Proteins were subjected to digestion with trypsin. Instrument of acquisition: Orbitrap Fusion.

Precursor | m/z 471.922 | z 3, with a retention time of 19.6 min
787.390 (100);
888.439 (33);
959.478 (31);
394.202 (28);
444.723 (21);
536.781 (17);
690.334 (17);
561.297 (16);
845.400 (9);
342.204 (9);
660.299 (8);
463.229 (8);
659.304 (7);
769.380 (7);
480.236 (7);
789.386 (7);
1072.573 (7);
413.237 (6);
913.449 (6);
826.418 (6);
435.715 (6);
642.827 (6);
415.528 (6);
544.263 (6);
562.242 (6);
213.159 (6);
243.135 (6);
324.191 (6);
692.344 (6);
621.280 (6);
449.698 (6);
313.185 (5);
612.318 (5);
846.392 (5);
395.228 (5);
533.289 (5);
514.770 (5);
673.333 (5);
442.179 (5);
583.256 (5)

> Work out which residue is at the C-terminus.
Lysine [K].

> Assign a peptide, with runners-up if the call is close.
* IEVLATPEEERK, secure, 99%

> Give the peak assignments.
y4 at 561.297 | y5 at 690.334 | y6 at 787.390 | y6²⁺ at 394.202 | y7 at 888.439 | y7²⁺ at 444.723 | y8 at 959.478 | y8²⁺ at 480.236 | y9 at 1072.573 | y9²⁺ at 536.781 | b2 at 243.135 | b3 at 342.204 | y4-NH3 at 544.263 | y6-H2O at 769.380 | y7-H2O²⁺ at 435.715 | b3-H2O at 324.191 | int. VL at 213.159 | int. EVLA at 413.237

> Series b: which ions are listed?
b2 and b3.

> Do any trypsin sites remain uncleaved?
1 skipped, after R11.

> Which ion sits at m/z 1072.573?
mz=1072.573; ion=y9; description=the last 9 residues (LATPEEERK), charge 1+

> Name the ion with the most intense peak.
The peak at m/z 787.390 is assigned to y6, which represents the last 6 residues (PEEERK), charge 1+.